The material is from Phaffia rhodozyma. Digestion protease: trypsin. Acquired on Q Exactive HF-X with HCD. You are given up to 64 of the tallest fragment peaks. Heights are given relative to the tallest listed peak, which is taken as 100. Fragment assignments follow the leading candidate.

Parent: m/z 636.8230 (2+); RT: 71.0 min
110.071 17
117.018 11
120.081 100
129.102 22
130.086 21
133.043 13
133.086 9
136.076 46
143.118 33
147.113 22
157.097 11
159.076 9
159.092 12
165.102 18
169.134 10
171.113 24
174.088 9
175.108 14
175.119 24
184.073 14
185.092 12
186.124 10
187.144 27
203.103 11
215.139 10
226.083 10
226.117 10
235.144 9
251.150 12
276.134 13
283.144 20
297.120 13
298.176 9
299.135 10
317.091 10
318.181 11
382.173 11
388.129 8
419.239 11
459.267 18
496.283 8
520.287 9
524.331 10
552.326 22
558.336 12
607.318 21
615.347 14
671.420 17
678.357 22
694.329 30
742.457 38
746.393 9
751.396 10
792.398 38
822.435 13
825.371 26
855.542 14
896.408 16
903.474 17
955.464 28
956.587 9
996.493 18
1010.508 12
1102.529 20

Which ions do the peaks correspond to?
175.119 y1; 419.239 y3; 520.287 y4; 607.318 y5; 678.357 y6; 792.398 y7; 955.464 y8; 1102.529 y9; 171.113 b2; 318.181 b3; 143.118 a2; 120.081 imm(F); 136.076 imm(Y)

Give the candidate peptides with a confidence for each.
AVFYNASTPFR
Certainty: very strong, 99%
Likely co-fragmented peptide: TGGTTIALVGQVR, charge 2, m/z 636.87; its peaks: 159.076 b2; 459.267 y4; 558.336 y5; 671.420 y6; 742.457 y7; 855.542 y8; 956.587 y9